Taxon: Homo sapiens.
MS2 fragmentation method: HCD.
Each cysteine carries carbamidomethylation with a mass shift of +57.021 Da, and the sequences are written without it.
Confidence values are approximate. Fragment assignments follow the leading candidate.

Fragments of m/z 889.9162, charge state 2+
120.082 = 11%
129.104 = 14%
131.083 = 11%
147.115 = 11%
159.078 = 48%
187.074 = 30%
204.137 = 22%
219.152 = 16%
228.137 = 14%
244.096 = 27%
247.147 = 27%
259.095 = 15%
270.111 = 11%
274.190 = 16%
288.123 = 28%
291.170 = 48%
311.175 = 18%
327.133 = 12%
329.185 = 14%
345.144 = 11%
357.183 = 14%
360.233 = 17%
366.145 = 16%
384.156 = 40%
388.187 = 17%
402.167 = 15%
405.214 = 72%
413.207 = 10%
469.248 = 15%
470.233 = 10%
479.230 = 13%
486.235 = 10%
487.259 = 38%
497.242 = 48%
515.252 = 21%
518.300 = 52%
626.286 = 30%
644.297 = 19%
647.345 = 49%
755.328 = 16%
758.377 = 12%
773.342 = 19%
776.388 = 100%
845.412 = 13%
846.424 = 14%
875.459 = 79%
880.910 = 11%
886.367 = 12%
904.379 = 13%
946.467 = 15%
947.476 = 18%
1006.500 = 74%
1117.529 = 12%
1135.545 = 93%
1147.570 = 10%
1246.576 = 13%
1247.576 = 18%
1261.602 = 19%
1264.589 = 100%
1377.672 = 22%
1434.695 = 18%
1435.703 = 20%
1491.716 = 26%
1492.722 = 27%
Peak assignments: y1 (147.115) | y2 (204.137) | y3 (291.170) | y4 (405.214) | y5 (518.300) | y6 (647.345) | y7 (776.388) | y8 (875.459) | y9 (1006.500) | y10 (1135.545) | y11 (1264.589) | y12 (1377.672) | y13 (1434.695) | y14 (1491.716) | b2 (159.078) | b3 (288.123) | b4 (345.144) | b5 (402.167) | b6 (515.252) | b7 (644.297) | b8 (773.342) | b9 (904.379) | y1-H2O (129.104) | y4-NH3 (388.187) | y7-H2O (758.377) | y10-H2O (1117.529) | y11-H2O (1246.576) | b3-H2O (270.111) | b4-H2O (327.133) | b5-H2O (384.156) | b6-H2O (497.242) | b7-H2O (626.286) | b8-H2O (755.328) | b9-H2O (886.367) | a2 (131.083) | a6 (487.259) | precursor-H2O++ (880.910) | internal GE (187.074) | internal LN (228.137) | internal GEG (244.096) | internal EE (259.095) | internal ELN (357.183) | y11-H2O iso1 (1247.576) | y13 iso1 (1435.703) | y14 iso1 (1492.722)
Proposed peptides: {"TGEGGLEEMVEELNSGK": 0.99}
Formula: C72H119N19O31S | Monoisotopic mass: 1777.8040 Da | Intensity explained: 83%